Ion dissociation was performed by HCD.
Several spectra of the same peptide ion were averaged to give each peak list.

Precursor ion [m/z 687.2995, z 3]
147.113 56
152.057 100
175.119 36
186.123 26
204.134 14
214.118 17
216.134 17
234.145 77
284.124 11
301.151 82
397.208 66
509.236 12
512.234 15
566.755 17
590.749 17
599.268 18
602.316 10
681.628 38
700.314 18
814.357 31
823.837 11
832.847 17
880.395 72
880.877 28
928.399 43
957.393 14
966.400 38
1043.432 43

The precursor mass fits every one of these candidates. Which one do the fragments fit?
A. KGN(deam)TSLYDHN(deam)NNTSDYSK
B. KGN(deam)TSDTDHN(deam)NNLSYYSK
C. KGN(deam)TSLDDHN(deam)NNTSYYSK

Candidate A. Matches (b and y ions) = 18 for A, 8 for B and 9 for C.

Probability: 0.90
Other possibilities: KGN(deam)TSLYDHNN(deam)NTSDYSK, 0.05
Fragment matches (best match): 147.11 y1 | 234.15 y2 | 397.21 y3 | 512.23 y4 | 599.27 y5 | 700.31 y6 | 814.36 y7 | 928.40 y8 | 1043.43 y9 | 590.75 y10²⁺ | 966.40 y17²⁺ | 186.12 b2 | 301.15 b3 | 602.32 b6 | 880.40 b8 | 509.24 b9²⁺ | 566.76 b10²⁺ | 957.39 b17²⁺ | 216.13 y2-H2O | 284.12 b3-NH3 | 823.84 b15-NH3²⁺ | 681.63 parent-NH3³⁺